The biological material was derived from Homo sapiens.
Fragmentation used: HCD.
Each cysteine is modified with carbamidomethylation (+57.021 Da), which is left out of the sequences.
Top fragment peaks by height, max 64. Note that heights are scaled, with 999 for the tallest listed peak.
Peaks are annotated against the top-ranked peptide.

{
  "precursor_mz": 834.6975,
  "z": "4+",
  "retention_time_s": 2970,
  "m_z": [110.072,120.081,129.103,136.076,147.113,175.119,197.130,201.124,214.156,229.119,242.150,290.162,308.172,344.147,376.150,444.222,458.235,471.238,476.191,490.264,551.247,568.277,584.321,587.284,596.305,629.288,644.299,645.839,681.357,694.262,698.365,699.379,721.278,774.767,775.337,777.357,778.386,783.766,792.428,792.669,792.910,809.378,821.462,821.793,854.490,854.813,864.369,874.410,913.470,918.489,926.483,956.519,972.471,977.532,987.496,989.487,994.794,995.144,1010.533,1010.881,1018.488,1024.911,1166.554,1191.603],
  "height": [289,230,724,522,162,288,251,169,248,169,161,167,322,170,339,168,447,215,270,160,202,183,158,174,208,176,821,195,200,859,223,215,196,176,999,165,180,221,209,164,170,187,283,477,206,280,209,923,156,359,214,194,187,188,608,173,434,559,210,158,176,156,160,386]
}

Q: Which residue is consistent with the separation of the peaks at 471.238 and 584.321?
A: Delta = 113.083; match: leucine or isoleucine (L/I) (residue mass 113.084).

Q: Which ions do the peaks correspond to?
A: 175.119 (y1), 458.235 (y4), 587.284 (y5), 644.299 (y6), 775.337 (y7), 874.410 (y8), 987.496 (y9), 308.172 (b3), 471.238 (b4), 584.321 (b5), 792.428 (b7), 1191.603 (b10), 596.305 (b10++), 913.470 (b15++), 977.532 (b16++), 783.766 (b20+++), 821.462 (b21+++), 854.490 (b22+++), 290.162 (b3-H2O), 201.124 (int DL-CO), 229.119 (int DL), 110.072 (immonium H), 136.076 (immonium Y), 821.793 (b21+++ iso1)

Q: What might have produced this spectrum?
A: GIHYLHANWVLHRDLKPANILVMGEGPER
How sure: 99%

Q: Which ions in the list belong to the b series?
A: b3, b4, b5, b7, b10, b15, b16, b20, b21 and b22.

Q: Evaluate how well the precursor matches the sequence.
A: Error +3.0 ppm vs. calculated m/z 834.6950.

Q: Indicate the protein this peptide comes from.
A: Cyclin-dependent kinase 8 (CDK8, P49336), residues 138 to 166; number of other genes with the same peptide: 1.

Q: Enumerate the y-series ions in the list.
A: y1, y4, y5, y6, y7, y8 and y9.